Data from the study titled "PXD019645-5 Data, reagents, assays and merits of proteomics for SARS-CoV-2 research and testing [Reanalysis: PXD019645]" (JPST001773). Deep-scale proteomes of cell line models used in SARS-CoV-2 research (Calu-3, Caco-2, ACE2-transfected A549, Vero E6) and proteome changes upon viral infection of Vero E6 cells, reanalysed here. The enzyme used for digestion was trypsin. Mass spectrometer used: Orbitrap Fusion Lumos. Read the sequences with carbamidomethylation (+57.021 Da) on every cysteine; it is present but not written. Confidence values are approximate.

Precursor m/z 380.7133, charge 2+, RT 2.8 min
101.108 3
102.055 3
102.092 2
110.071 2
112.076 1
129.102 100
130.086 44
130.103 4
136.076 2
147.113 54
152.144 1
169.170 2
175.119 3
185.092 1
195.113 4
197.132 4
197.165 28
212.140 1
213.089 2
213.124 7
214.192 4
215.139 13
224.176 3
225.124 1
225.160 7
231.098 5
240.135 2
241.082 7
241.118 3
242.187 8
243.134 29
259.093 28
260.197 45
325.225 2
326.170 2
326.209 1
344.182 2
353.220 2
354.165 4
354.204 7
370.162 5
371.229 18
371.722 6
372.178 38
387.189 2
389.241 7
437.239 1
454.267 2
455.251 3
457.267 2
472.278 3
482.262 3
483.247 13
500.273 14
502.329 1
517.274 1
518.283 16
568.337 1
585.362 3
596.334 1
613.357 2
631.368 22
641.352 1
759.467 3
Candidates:
  EIKEGGK, probability 0.90
Mods: none
Formula: C32H57N9O12
Intensity explained: 50%
Bond coverage: 4 of 6
Neutral mass: 759.412 Da
Labelled peaks: 147.11 = y1, 243.13 = b2, 371.23 = b3, 500.27 = b4, 129.10 = y1-H2O, 130.09 = y1-NH3, 225.12 = b2-H2O, 353.22 = b3-H2O, 354.20 = b3-NH3, 482.26 = b4-H2O, 483.25 = b4-NH3, 102.06 = a1, 215.14 = a2, 472.28 = a4, 101.11 = immonium K